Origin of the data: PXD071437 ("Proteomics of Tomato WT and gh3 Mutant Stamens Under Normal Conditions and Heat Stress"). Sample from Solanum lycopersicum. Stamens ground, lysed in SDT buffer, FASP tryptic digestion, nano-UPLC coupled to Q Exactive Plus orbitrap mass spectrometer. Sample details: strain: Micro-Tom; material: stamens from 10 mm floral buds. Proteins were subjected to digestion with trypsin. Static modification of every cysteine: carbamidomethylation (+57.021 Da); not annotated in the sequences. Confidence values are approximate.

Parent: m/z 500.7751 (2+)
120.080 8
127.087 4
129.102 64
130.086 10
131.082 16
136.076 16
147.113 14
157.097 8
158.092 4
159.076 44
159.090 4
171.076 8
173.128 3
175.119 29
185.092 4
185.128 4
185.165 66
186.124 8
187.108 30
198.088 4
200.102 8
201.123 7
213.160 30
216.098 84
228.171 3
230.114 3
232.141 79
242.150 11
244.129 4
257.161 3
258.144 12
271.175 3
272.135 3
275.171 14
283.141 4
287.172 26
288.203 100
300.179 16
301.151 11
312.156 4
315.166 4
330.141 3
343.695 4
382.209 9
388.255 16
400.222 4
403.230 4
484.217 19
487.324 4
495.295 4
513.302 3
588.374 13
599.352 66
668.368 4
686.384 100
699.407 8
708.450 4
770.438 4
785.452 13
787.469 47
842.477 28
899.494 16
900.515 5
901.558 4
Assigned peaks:
129.102: internal-GV-28
131.082: a2
157.097: internal-GV
158.092: y1-17
159.076: b2
175.119: y1
185.092: internal-SP
187.108: internal-VS
198.088: b3-18
216.098: b3
244.129: internal-GVS
271.175: y2-17
287.172: a4
288.203: y2
300.179: y5(2+)
301.151: internal-GGVS
312.156: internal-PVD
315.166: b4
343.695: y6(2+)
403.230: y3
599.352: y5
668.368: y6-18
686.384: y6
785.452: y7
842.477: y8
899.494: y9
Possible sequences:
#1 TGGVSPVDLR | very strong
Modifications: none; Mass error: +0.7 ppm; Bonds covered: 8 of 9; Protein match: E1 ubiquitin-activating enzyme (LOC101253520, A0A3Q7I083); Protein positions: 65-74; Neutral mass: 999.536 Da; Residues whose order the peaks leave open: P6-V7
Looks chimeric with: VLAQTVLQK (2+, m/z 500.31): y1 147.113, b2 213.160, y2 275.171, y3 388.255, y4 487.324, b5 513.302, y5 588.374, y7 787.469